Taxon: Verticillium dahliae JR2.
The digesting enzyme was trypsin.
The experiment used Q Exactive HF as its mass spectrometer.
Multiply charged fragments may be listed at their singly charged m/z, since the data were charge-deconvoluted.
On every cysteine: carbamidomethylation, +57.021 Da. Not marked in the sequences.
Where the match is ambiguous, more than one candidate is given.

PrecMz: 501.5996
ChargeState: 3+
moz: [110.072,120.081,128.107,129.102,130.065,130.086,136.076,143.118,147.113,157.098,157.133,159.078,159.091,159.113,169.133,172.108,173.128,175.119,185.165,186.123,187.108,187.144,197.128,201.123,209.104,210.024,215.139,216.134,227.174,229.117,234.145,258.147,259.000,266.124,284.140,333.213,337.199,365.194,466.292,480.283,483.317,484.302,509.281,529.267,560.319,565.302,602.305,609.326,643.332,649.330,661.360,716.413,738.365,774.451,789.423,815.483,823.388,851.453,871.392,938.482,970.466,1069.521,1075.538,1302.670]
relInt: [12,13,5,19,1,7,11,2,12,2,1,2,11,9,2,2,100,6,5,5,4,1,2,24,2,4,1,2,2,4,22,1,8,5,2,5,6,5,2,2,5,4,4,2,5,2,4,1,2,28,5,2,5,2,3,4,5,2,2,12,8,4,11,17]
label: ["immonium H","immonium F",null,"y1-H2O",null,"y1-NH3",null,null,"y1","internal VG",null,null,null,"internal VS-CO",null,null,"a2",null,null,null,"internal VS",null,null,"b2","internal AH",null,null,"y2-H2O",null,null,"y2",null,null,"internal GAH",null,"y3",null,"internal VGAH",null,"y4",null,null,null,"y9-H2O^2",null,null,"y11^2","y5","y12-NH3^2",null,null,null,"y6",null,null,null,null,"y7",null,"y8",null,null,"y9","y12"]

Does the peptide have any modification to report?
No reportable modification.

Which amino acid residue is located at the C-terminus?
K (lysine).

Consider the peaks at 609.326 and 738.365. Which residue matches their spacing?
Gap of 129.039 observed, consistent with residue mass 129.043 for glutamate (E).

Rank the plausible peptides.
#1 SIVGAHSIEEFVSK (near certain, 99%)

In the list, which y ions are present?
y1, y2, y3, y4, y5, y6, y7, y8, y9, y11 and y12.

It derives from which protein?
6-phosphogluconate dehydrogenase, decarboxylating (VDGE_04413, A0A444S3I9), residues 81 to 94; it is shared, with other genes numbering 1.

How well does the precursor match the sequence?
Taking 501.5998 as the calculated m/z, the error equals -0.5 ppm.